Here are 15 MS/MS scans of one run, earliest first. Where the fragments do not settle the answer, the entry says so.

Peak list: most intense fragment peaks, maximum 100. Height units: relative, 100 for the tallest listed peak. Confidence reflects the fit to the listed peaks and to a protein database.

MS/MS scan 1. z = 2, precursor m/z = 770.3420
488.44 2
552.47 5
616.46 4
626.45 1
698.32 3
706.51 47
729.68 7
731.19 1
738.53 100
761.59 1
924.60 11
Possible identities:
1. (tmt)-QSNSYDM(ox)FM(ox)R [60%]
Observed mass: 1538.669 Da
Fragment matches:
616.46,y_4
924.60,b_6

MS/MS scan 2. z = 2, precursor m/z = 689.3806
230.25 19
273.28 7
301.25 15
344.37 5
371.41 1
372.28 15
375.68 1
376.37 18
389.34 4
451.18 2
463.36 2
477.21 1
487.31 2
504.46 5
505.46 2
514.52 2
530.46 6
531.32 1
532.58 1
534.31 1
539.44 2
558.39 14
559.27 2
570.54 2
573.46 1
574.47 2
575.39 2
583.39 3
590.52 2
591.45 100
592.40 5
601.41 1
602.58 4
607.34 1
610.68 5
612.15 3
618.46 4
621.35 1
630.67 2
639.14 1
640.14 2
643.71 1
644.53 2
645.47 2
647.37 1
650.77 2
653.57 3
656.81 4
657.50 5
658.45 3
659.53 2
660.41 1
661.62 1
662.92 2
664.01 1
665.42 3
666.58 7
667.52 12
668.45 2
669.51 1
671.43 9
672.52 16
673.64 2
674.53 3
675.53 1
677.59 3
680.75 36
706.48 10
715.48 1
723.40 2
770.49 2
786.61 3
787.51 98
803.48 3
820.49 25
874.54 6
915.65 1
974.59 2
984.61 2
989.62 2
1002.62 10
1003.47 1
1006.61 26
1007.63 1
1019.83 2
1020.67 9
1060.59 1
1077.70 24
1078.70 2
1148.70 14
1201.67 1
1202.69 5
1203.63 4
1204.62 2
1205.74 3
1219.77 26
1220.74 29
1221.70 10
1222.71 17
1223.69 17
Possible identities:
1. (tmt)-AAWNDSQK(tmt) [99%]
Modifications: a TMT 6/10/11-plex tag on the N-terminus and a TMT 6/10/11-plex tag on K8
Intensity explained: 61%
Taxon: Homo sapiens
Observed mass: 1376.747 Da
Fragment matches:
273.28,a_1
301.25,b_1
344.37,a_2
372.28,b_2
376.37,y_1
487.31,y_2-NH3
504.46,y_2
530.46,a_3
558.39,b_3
559.27,b_3 iso1
574.47,y_3-NH3
591.45,y_3
592.40,y_3 iso1
644.53,a_4
672.52,b_4
673.64,b_4 iso1
680.75,precursor-H2O++
706.48,y_4
787.51,b_5
803.48,y_5-NH3
820.49,y_5
874.54,b_6
984.61,b_7-H2O
1002.62,b_7
1003.47,b_7 iso1
1006.61,y_6
1007.63,y_6 iso1
1077.70,y_7
1078.70,y_7 iso1

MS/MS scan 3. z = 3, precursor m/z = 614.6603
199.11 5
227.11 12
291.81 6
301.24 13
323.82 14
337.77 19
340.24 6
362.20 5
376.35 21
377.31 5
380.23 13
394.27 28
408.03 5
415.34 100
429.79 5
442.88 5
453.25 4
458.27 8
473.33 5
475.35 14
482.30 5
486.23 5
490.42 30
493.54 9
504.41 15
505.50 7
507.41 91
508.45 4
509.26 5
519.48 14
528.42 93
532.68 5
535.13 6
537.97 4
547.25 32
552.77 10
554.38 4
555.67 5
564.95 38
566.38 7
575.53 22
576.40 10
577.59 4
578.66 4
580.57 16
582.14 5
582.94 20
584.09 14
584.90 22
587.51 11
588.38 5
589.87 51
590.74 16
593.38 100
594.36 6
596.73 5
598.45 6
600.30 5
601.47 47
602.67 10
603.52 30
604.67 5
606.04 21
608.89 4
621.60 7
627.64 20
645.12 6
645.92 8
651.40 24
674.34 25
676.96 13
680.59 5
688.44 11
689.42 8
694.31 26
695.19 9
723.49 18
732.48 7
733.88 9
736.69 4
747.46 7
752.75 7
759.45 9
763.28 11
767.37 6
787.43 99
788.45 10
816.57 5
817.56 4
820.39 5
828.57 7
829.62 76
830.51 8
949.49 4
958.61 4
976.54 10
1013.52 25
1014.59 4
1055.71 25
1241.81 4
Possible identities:
1. (tmt)-M(ox)C(cam)HLPEPELNK(tmt) [99%]
Modifications: a TMT 6/10/11-plex tag on the N-terminus, oxidation on M1, carbamidomethylation on C2 and a TMT 6/10/11-plex tag on K11
Intensity explained: 47%
Taxon: Homo sapiens
Observed mass: 1840.959 Da
Fragment matches:
337.77,b_3++
376.35,y_1
394.27,b_4++
415.34,y_5++
442.88,b_5++
473.33,y_2-NH3
490.42,y_2
507.41,b_6++
509.26,a_2
528.42,y_7++
584.90,y_8++
603.52,y_3
604.67,y_3 iso1
674.34,b_3
676.96,b_9++
732.48,y_4
733.88,b_10++ or y_10++
759.45,a_4
787.43,b_4
788.45,b_4 iso1
829.62,y_5
830.51,y_5 iso1
958.61,y_6
1013.52,b_6
1014.59,b_6 iso1
1055.71,y_7

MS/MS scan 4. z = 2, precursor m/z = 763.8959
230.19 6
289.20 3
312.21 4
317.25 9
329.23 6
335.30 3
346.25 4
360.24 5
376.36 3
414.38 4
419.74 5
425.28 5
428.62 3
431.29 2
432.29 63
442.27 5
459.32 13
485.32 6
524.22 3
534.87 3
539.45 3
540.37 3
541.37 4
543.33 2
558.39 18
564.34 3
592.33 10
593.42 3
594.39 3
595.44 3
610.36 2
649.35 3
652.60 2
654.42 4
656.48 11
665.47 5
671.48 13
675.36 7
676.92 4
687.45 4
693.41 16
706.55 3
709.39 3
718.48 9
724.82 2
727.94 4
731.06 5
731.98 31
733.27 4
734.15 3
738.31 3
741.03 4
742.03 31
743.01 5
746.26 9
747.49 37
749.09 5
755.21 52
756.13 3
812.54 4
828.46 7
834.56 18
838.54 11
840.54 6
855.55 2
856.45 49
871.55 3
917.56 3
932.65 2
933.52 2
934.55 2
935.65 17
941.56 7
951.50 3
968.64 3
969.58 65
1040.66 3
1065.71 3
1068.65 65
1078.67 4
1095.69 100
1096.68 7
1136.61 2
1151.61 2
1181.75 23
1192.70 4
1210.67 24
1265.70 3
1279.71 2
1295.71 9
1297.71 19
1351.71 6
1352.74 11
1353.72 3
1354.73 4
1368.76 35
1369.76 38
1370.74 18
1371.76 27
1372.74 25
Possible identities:
1. (tmt)-SDC(cam)TYIVLNGR [99%]
Modifications: a TMT 6/10/11-plex tag on the N-terminus and carbamidomethylation on C3
Intensity explained: 59%
Taxon: Homo sapiens
Observed mass: 1525.777 Da
Fragment matches:
289.20,a_1
317.25,b_1
329.23,y_3-NH3
346.25,y_3
414.38,b_2-H2O
432.29,b_2
442.27,y_4-NH3
459.32,y_4
541.37,y_5-NH3
558.39,y_5
564.34,a_3
592.33,b_3
593.42,b_3 iso1
665.47,a_4
671.48,y_6
675.36,b_4-H2O
693.41,b_4
755.21,precursor-H2O++
828.46,a_5
834.56,y_7
838.54,b_5-H2O
856.45,b_5
917.56,y_8-H2O
935.65,y_8
941.56,a_6
951.50,b_6-H2O
969.58,b_6
1068.65,b_7
1078.67,y_9-NH3
1095.69,y_9
1096.68,y_9 iso1
1181.75,b_8
1192.70,y_10-H2O
1210.67,y_10
1295.71,b_9
1352.74,b_10
1353.72,b_10 iso1

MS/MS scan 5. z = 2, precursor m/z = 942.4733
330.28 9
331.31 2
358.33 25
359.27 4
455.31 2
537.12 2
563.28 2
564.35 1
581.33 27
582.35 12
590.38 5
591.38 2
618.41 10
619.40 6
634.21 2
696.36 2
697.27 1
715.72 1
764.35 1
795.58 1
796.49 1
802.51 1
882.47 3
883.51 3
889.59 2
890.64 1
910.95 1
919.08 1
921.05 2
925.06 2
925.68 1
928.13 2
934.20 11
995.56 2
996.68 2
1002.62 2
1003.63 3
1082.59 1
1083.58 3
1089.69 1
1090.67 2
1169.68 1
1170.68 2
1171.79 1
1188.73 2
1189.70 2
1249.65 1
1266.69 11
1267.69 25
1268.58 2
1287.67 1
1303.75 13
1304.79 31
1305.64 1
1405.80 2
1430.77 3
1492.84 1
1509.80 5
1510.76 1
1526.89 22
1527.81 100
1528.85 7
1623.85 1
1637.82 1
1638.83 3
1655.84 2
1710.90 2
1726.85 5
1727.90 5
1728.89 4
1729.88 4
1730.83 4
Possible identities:
1. (tmt)-QPYPSSLSVDTSMSR [99%]
Modifications: a TMT 6/10/11-plex tag on the N-terminus
Intensity explained: 37%
Taxon: Homo sapiens
Observed mass: 1882.932 Da
Fragment matches:
330.28,a_1
358.33,b_1
359.27,b_1 iso1
581.33,y_5
582.35,y_5 iso1
590.38,a_3
618.41,b_3
696.36,y_6
697.27,y_6 iso1
882.47,y_8
1002.62,b_7
1089.69,b_8
1170.68,b_9-H2O
1171.79,b_9-H2O iso1
1188.73,b_9
1266.69,y_12
1303.75,b_10
1509.80,y_14-NH3
1510.76,y_14-NH3 iso1
1526.89,y_14

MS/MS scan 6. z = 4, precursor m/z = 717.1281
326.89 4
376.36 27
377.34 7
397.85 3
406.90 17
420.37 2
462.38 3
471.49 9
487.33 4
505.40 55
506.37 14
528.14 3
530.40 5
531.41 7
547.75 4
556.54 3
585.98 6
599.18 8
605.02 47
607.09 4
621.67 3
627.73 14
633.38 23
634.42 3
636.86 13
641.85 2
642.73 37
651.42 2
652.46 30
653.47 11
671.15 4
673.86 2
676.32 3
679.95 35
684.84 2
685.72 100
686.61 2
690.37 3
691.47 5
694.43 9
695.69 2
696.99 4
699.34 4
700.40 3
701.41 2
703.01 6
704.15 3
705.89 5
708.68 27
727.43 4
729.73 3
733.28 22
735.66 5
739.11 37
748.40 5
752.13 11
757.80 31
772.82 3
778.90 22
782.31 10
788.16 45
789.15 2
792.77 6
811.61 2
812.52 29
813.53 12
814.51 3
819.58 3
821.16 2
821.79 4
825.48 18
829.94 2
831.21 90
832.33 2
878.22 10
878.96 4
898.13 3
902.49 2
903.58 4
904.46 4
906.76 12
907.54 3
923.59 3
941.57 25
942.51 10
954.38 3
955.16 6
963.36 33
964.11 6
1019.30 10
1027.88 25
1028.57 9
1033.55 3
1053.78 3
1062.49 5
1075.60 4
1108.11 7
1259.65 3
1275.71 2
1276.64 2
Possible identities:
1. (tmt)-K(tmt)HDIM(ox)IQENGNGLEC(cam)FEK(tmt) [99%]
Modifications: a TMT 6/10/11-plex tag on the N-terminus, a TMT 6/10/11-plex tag on K1, oxidation on M5, carbamidomethylation on C15 and a TMT 6/10/11-plex tag on K18
Intensity explained: 60%
Taxon: Homo sapiens
Observed mass: 2864.483 Da
Fragment matches:
376.36,y_1
377.34,y_1 iso1
406.90,y_4++
471.49,y_5++
487.33,y_2-H2O
505.40,y_2
506.37,y_2 iso1
605.02,b_12+++
641.85,y_9++
642.73,b_13+++
652.46,y_3
653.47,y_3 iso1
685.72,b_14+++
739.11,b_15+++
788.16,b_16+++
811.61,a_3
812.52,y_4
813.53,y_4 iso1
821.16,b_10++
831.21,b_17+++
878.22,b_11++
906.76,b_12++
941.57,y_5
942.51,y_5 iso1
963.36,b_13++
1027.88,b_14++

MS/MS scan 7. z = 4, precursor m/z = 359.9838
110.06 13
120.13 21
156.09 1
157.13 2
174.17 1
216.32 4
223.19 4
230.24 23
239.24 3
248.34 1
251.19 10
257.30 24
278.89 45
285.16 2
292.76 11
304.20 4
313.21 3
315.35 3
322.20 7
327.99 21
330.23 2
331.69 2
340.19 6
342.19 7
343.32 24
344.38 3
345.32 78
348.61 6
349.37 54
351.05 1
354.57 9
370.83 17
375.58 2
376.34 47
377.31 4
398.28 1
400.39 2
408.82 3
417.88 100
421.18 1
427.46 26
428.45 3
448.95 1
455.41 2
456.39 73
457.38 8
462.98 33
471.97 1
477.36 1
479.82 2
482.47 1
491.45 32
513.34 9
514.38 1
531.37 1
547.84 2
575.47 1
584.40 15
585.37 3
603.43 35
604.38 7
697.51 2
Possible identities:
1. (tmt)-LLFHLAHK(tmt) [99%]
Modifications: a TMT 6/10/11-plex tag on the N-terminus and a TMT 6/10/11-plex tag on K8
Intensity explained: 76%
Taxon: Homo sapiens
Observed mass: 1435.906 Da
Fragment matches:
110.06,imm(H)
120.13,imm(F)
257.30,y_2++
278.89,y_5+++
292.76,y_3++
315.35,a_1
327.99,y_6+++
343.32,b_1
349.37,y_4++
354.57,b_7+++
370.83,b_4++
376.34,y_1
377.31,y_1 iso1
417.88,y_5++
427.46,b_5++
456.39,b_2
457.38,b_2 iso1
462.98,b_6++
491.45,y_6++
513.34,y_2
514.38,y_2 iso1
547.84,y_7++
584.40,y_3
603.43,b_3
604.38,b_3 iso1
697.51,y_4

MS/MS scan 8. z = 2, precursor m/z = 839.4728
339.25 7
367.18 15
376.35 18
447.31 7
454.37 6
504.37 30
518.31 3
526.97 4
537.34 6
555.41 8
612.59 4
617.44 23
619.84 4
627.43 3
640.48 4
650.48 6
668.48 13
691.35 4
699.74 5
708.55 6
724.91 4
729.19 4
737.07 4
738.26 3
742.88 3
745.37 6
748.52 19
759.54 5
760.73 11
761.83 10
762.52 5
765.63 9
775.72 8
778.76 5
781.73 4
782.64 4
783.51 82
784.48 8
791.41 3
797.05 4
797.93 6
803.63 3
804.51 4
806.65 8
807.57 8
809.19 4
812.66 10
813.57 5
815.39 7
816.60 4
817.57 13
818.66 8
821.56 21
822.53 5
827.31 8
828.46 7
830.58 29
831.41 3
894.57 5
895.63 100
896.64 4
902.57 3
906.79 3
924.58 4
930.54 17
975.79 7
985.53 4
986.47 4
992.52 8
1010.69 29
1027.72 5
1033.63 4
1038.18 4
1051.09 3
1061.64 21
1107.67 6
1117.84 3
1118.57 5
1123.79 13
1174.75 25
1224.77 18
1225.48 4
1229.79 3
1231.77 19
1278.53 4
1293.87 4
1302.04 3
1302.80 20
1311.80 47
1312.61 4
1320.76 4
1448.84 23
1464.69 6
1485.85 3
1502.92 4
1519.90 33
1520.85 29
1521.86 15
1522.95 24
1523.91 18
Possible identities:
1. (tmt)-HSTLDFMLGAK(tmt) [99%]
Modifications: a TMT 6/10/11-plex tag on the N-terminus and a TMT 6/10/11-plex tag on K11
Intensity explained: 56%
Taxon: Homo sapiens
Observed mass: 1676.931 Da
Fragment matches:
339.25,a_1
367.18,b_1
376.35,y_1
447.31,y_2
454.37,b_2
504.37,y_3
537.34,b_3-H2O
555.41,b_3
617.44,y_4
640.48,a_4
650.48,b_4-H2O
668.48,b_4
748.52,y_5
783.51,b_5
784.48,b_5 iso1
830.58,precursor-H2O++
895.63,y_6
896.64,y_6 iso1
902.57,a_6
930.54,b_6
1010.69,y_7
1033.63,a_7
1061.64,b_7
1123.79,y_8
1174.75,b_8
1224.77,y_9
1231.77,b_9
1293.87,y_10-H2O
1302.80,b_10
1311.80,y_10
1312.61,y_10 iso1

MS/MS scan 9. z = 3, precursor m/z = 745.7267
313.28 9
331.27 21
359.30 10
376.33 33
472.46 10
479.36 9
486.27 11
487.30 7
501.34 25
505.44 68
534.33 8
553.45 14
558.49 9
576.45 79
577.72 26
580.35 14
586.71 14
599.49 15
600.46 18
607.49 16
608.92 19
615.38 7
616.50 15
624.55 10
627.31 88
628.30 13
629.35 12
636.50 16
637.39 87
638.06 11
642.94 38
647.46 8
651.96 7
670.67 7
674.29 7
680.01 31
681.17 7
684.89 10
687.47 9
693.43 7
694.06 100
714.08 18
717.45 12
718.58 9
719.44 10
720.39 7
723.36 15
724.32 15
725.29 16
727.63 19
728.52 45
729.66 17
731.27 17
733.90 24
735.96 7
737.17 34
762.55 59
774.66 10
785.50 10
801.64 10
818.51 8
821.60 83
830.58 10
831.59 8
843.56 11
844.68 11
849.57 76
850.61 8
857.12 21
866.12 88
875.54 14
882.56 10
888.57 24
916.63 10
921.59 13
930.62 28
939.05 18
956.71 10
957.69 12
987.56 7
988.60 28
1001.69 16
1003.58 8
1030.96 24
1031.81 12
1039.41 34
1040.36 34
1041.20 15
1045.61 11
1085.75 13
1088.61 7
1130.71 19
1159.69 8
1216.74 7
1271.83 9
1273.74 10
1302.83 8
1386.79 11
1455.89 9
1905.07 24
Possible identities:
1. (tmt)-PSSSDTALGGGGGLSWAEK(tmt) [99%]
Modifications: a TMT 6/10/11-plex tag on the N-terminus and a TMT 6/10/11-plex tag on K19
Intensity explained: 51%
Taxon: Homo sapiens
Observed mass: 2234.158 Da
Fragment matches:
359.30,y_1-NH3
376.33,y_1
501.34,b_3
505.44,y_2
558.49,y_9-H2O++ or y_3-H2O
576.45,y_3
580.35,b_11++
608.92,b_12++
615.38,y_11-H2O++
624.55,y_11++
637.39,b_13++
684.89,b_14-H2O++
694.06,b_14++
728.52,b_15-H2O++
737.17,b_15++
762.55,y_4
821.60,b_16-H2O++
830.58,b_16++
849.57,y_5
850.61,y_5 iso1
857.12,b_17-H2O++
866.12,b_17++
875.54,b_7
921.59,b_18-H2O++
930.62,b_18++
988.60,b_8
1001.69,y_7-H2O
1045.61,b_9
1159.69,b_11
1216.74,b_12
1273.74,b_13
1386.79,b_14

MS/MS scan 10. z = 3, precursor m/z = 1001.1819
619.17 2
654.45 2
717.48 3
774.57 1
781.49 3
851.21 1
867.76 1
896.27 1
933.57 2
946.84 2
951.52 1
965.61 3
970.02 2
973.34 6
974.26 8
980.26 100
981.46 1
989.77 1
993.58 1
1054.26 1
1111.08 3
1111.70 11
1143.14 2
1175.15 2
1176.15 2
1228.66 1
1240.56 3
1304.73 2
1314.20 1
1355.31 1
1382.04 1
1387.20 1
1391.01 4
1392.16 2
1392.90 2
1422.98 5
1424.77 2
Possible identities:
1. (tmt)-TC(cam)YPLESRPSLSLGTITDEEM(ox)K(tmt) [90%]
Modifications: a TMT 6/10/11-plex tag on the N-terminus, carbamidomethylation on C2, oxidation on M21 and a TMT 6/10/11-plex tag on K22
Intensity explained: 56%
Taxon: Homo sapiens
Observed mass: 3000.524 Da
Fragment matches:
781.49,y_4
980.26,y_6-NH3
1111.08,b_18++

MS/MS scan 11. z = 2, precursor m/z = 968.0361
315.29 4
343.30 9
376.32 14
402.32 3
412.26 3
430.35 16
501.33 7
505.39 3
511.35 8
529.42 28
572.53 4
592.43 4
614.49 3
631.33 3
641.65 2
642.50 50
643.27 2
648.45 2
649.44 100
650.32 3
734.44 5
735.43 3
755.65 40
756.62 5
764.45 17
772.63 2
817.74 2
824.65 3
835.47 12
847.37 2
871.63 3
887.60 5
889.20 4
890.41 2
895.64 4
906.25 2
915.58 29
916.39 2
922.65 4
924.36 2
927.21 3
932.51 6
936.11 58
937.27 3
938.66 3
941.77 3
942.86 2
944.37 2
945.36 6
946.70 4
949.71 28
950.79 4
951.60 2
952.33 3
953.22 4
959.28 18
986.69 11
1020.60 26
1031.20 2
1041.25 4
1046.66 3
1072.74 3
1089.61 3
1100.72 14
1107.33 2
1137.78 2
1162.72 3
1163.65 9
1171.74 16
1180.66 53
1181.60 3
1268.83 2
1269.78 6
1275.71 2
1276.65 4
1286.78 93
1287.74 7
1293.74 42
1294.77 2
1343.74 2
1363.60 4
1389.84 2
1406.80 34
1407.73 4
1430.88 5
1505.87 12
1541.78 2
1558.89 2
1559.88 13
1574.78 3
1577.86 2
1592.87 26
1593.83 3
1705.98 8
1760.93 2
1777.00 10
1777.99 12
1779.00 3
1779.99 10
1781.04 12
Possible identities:
1. (tmt)-LSVLLC(cam)ANADGSEK(tmt) [99%]
Modifications: a TMT 6/10/11-plex tag on the N-terminus, carbamidomethylation on C6 and a TMT 6/10/11-plex tag on K14
Intensity explained: 76%
Taxon: Homo sapiens
Observed mass: 1934.058 Da
Fragment matches:
315.29,a_1
343.30,b_1
376.32,y_1
402.32,a_2
430.35,b_2
505.39,y_2
529.42,b_3
592.43,y_3
614.49,a_4
642.50,b_4
649.44,y_4
650.32,y_4 iso1
755.65,b_5
756.62,b_5 iso1
764.45,y_5
835.47,y_6
887.60,a_6
915.58,b_6
916.39,b_6 iso1
932.51,y_7-NH3
949.71,y_7
950.79,y_7 iso1
959.28,precursor-H2O++
986.69,b_7
1020.60,y_8
1072.74,a_8
1100.72,b_8
1163.65,y_9-NH3
1171.74,b_9
1180.66,y_9
1181.60,y_9 iso1
1268.83,b_10-H2O
1269.78,b_10-NH3
1275.71,y_10-H2O
1276.65,y_10-NH3
1286.78,b_10
1287.74,b_10 iso1
1293.74,y_10
1294.77,y_10 iso1
1343.74,b_11
1389.84,y_11-NH3
1406.80,y_11
1407.73,y_11 iso1
1430.88,b_12
1505.87,y_12
1541.78,b_13-H2O
1559.88,b_13
1592.87,y_13
1593.83,y_13 iso1

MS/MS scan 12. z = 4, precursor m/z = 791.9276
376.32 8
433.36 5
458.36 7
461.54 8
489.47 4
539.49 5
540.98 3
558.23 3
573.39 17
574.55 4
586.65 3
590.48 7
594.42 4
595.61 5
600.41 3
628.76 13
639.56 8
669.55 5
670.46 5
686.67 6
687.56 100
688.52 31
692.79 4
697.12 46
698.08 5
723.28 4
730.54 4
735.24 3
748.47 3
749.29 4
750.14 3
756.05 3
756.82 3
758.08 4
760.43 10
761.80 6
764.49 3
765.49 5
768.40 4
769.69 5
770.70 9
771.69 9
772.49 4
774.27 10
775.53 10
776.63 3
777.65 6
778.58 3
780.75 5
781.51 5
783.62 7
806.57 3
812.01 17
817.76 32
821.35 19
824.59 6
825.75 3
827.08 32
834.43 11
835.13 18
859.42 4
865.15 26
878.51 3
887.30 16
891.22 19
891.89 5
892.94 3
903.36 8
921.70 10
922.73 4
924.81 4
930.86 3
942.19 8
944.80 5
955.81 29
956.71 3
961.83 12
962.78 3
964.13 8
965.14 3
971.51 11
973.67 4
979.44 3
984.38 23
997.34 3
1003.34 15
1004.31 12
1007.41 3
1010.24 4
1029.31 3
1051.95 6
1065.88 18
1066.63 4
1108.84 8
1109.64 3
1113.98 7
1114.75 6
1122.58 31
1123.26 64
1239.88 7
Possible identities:
1. (tmt)-IDDFK(tmt)AEDFQIEGYNPHPTIK(tmt) [99%]
Modifications: a TMT 6/10/11-plex tag on the N-terminus, a TMT 6/10/11-plex tag on K5 and a TMT 6/10/11-plex tag on K21
Intensity explained: 49%
Taxon: Homo sapiens
Observed mass: 3163.681 Da
Fragment matches:
376.32,y_1
458.36,b_2
461.54,y_6++
489.47,y_2
573.39,b_3
574.55,b_3 iso1
590.48,y_3
628.76,y_9++
687.56,y_4
688.52,y_4 iso1
697.12,b_8++ or y_16+++
770.70,b_9++
824.59,y_5
825.75,y_5 iso1
827.08,b_17+++
834.43,b_10++
865.15,y_18+++
887.30,y_13++
891.22,b_11++
903.36,y_19+++
921.70,y_6
922.73,y_6 iso1
955.81,b_12++
984.38,b_13++
1065.88,b_14++
1122.58,b_15++

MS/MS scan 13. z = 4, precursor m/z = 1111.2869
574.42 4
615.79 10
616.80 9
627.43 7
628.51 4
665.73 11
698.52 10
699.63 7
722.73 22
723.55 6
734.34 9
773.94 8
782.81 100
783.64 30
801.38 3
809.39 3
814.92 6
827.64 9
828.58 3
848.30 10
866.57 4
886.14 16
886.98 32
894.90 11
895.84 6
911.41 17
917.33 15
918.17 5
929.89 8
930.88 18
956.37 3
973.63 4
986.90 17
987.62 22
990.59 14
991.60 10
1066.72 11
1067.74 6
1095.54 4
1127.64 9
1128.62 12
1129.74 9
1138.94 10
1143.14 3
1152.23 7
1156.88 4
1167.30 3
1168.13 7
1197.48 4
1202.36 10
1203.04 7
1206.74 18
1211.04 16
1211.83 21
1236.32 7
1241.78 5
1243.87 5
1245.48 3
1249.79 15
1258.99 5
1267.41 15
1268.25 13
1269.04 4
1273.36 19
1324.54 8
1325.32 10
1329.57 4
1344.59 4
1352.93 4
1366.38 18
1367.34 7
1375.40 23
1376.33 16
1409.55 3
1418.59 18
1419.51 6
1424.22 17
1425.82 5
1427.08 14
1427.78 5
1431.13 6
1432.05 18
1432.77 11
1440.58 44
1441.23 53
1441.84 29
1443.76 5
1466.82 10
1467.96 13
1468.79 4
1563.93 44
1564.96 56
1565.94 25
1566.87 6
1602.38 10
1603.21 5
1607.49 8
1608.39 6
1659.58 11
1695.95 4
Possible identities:
1. (tmt)-NSTIRPGC(cam)DVNPSC(cam)ALC(cam)GSGSINTMPPEIHYEAPLLER [99%]
Modifications: a TMT 6/10/11-plex tag on the N-terminus, carbamidomethylation on C8, carbamidomethylation on C14 and carbamidomethylation on C17
Intensity explained: 27%
Taxon: Homo sapiens
Observed mass: 4441.118 Da
Fragment matches:
615.79,b_9++
698.52,y_6
782.81,y_13++
801.38,b_5
809.39,y_7-H2O
827.64,y_7
828.58,y_7 iso1
990.59,y_8
991.60,y_8 iso1
1066.72,b_17++
1127.64,y_9 or y_20++
1138.94,b_19++
1167.30,b_20++
1211.04,b_21++
1236.32,y_22++
1267.41,b_22++
1329.57,b_10
1440.58,b_25++
1443.76,b_11
1466.82,y_12
1563.93,y_13

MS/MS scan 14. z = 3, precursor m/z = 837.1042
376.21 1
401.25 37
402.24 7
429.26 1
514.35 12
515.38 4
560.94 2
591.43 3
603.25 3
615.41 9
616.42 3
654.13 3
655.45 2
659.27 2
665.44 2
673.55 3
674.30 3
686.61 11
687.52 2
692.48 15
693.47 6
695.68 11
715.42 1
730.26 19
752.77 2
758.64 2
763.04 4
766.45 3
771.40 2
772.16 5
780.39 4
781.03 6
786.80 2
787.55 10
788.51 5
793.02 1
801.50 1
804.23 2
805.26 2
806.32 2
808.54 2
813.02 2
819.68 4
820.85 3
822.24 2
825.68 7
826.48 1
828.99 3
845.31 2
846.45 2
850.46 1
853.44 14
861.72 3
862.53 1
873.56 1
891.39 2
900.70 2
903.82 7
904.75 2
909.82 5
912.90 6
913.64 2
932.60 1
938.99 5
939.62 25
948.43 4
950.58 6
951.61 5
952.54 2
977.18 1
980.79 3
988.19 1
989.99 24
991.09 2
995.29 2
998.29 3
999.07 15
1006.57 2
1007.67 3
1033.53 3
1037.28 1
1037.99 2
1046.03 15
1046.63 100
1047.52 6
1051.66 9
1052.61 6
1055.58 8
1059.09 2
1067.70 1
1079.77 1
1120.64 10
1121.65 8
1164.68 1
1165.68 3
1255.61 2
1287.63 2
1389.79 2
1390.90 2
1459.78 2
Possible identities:
1. (tmt)-FLTTPGC(cam)NPQLTYTATLPER [99%]
Modifications: a TMT 6/10/11-plex tag on the N-terminus and carbamidomethylation on C7
Intensity explained: 42%
Taxon: Homo sapiens
Observed mass: 2508.291 Da
Fragment matches:
401.25,y_3
402.24,y_3 iso1
514.35,y_4
515.38,y_4 iso1
591.43,b_3
615.41,y_5
616.42,y_5 iso1
673.55,b_10++
686.61,y_12-H2O++ or y_6
692.48,b_4
693.47,b_4 iso1
695.68,y_12++
730.26,b_11++
787.55,y_7
788.51,y_7 iso1
938.99,b_15-H2O++
950.58,y_8
989.99,b_16-H2O++ or b_16-NH3++
1033.53,y_9-H2O
1046.03,b_17-H2O++
1051.66,y_9
1052.61,y_9 iso1
1120.64,b_8
1121.65,b_8 iso1
1164.68,y_10
1389.79,y_12

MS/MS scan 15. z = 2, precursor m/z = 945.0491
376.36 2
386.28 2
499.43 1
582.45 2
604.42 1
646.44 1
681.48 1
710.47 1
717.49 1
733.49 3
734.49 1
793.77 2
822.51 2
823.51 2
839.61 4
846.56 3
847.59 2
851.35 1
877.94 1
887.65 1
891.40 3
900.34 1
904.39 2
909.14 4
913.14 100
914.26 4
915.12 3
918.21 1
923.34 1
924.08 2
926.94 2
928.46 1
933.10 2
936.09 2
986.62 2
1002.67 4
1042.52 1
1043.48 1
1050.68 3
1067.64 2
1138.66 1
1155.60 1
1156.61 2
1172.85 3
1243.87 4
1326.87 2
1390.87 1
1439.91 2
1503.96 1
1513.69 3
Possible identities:
1. (tmt)-GVLM(ox)AGLYPNLIQVR [90%]
Modifications: a TMT 6/10/11-plex tag on the N-terminus and oxidation on M4
Intensity explained: 9%
Taxon: Homo sapiens
Observed mass: 1888.084 Da
Fragment matches:
822.51,y_7-NH3
839.61,y_7
887.65,b_7
1002.67,y_8
1050.68,b_8
1172.85,y_10

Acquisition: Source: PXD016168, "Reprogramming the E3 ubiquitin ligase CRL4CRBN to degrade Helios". The material is from Homo sapiens. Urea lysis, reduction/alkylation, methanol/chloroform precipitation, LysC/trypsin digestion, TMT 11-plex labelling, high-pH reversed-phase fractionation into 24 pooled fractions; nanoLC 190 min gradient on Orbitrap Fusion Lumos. Experimental condition: run type: fraction series; strain: Jurkat; material: cells; health: T-cell acute lymphoblastic leukemia cell line; time: 4 hours; tmt channels: vehicle (DMSO) x3, ALV1 1 µM, ALV2 1 µM; fraction: 20. Protease: trypsin. How were the spectra acquired? On Orbitrap Fusion Lumos, using CID. The fragment scans are low resolution (about ±0.5 m/z).